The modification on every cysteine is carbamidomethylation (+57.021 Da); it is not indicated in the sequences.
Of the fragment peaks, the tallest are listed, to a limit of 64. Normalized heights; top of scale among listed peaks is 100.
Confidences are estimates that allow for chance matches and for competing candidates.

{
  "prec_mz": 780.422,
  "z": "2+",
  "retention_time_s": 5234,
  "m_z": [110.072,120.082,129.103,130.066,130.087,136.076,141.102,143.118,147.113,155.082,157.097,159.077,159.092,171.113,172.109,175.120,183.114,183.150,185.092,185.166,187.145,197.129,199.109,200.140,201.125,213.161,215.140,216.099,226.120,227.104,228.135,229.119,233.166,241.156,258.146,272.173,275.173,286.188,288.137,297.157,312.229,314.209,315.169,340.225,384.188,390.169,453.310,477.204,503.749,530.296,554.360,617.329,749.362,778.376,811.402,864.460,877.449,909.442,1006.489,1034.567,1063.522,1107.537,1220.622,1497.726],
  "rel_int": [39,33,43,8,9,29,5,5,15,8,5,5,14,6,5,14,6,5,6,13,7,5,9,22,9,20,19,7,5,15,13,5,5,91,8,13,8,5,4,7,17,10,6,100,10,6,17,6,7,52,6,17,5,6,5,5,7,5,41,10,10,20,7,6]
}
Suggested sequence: [Formyl]-IVVITPEYSPSAQK
Reliability: tentative
Alternatives: [Formyl]-LVVITPEYSPSAQK [tentative]
Measured neutral mass: 1558.829 Da
Peak annotations under the best match: 129.10 -> y1-H2O | 130.09 -> y1-NH3 | 136.08 -> imm(Y) | 147.11 -> y1 | 157.10 -> int(SP-CO) | 159.08 -> int(SA) | 171.11 -> int(TP-CO) | 185.09 -> int(SP) | 187.15 -> int(IT-CO) | 197.13 -> int(IT-H2O) | 199.11 -> int(TP) | 213.16 -> a2 | 215.14 -> int(IT) | 227.10 -> int(PE) | 241.16 -> b2 | 258.15 -> y2-NH3 | 275.17 -> y2 | 312.23 -> a3 | 314.21 -> int(VIT) | 340.23 -> b3 | 384.19 -> int(PSAQ) | 390.17 -> int(PEY) | 453.31 -> b4 | 477.20 -> int(PEYS) | 503.75 -> y9²⁺ | 530.30 -> y5 | 554.36 -> b5 | 617.33 -> y6 | 909.44 -> y8 | 1006.49 -> y9 | 1107.54 -> y10 | 1220.62 -> y11

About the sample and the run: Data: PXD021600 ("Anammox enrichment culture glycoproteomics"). The study's record names Candidatus Kuenenia stuttgartensis and Candidatus Brocadia sapporoensis. Sample details: material: enrichment culture biomass. Protein cleavage by trypsin. How were the spectra acquired? On Q Exactive, using HCD.